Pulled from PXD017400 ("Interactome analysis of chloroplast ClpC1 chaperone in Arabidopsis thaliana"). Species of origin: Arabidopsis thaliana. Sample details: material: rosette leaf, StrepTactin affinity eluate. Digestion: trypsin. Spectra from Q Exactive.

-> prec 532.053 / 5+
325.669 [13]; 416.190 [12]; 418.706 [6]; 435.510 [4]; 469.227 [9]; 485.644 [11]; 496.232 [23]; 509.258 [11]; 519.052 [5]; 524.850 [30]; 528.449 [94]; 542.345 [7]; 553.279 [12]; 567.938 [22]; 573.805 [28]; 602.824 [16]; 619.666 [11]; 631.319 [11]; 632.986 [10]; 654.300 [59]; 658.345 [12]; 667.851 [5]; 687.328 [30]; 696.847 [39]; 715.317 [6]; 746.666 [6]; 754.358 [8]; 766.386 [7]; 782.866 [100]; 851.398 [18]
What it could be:
1) SRDHTVSATHGDMDQNTRDIIMR, strong
Modified residues: none
Molecular formula: C105H174N38O39S2
Monoisotopic mass: 2655.2242 Da
Neutral mass: 2655.229 Da
Order not shown by the fragments: S1-H4, S7-T9, Q15-I20, I21-R23
Fragment ions:
ion	m/z
b8-H2O++	418.706
b9-H2O++	469.227
b4	496.232
p-H2O^5	528.449
y14+++	567.938
y9++	573.805
y10++	631.319
y17+++	654.300
y18+++	687.328
y11++	696.847
b20+++	746.666
y12++	754.358
y13++	782.866
y14++	851.398